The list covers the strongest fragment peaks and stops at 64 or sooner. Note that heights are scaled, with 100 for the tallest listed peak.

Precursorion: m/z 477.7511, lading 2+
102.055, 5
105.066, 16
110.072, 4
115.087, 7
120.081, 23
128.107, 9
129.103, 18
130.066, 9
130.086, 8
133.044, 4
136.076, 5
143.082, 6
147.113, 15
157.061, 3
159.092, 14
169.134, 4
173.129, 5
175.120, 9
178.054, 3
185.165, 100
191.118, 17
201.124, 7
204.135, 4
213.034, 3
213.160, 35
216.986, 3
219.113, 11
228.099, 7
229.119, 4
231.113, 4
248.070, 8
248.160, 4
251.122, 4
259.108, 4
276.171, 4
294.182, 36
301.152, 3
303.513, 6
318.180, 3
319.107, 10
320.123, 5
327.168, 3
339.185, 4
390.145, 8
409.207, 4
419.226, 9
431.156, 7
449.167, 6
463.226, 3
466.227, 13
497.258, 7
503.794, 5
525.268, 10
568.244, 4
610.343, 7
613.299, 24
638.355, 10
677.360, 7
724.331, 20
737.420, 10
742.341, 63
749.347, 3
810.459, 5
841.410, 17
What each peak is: 147.113 = y1+ +K, 294.182 = y2+ +F, 409.207 = y3+ +D, 466.227 = y4+ +G, 613.299 = y5+ +F, 742.341 = y6+ +E, 841.410 = y7+ +V, 213.160 = b2+ +LV, 129.103 = y1-H2O+, 130.086 = y1-NH3+, 276.171 = y2-H2O+, 724.331 = y6-H2O+, 185.165 = a2+, 201.124 = int. VE-CO, 229.119 = int. VE, 320.123 = int. FGD, 449.167 = int. EFGD, 102.055 = imm E, 120.081 = imm F
Rank 1: LVEFGDFK 99%
Error: +1.9 ppm | Precursor neutral mass: 953.488 Da | Residues the ladder does not order: none

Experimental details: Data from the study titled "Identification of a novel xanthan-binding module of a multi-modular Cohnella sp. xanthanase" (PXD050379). Taxonomy: Cohnella sp. A xanthan-degrading Cohnella sp. isolate from spoiled food thickener was grown on LB, glucose mineral medium or xanthan mineral medium. Culture supernatant secretomes (three biological replicates per medium) were compared by label-free proteomics to find xanthan-induced enzymes, leading to the xanthanase CspXan9 and its novel CBM66 xanthan-binding module. Conditions of this sample: strain: 56 VKM B-36720; genome: JAZDQE000000000; material: culture supernatant (secretome); extract: in-gel tryptic digest. The protease used was trypsin. Mass spectrometer Q Exactive HF, fragmentation HCD.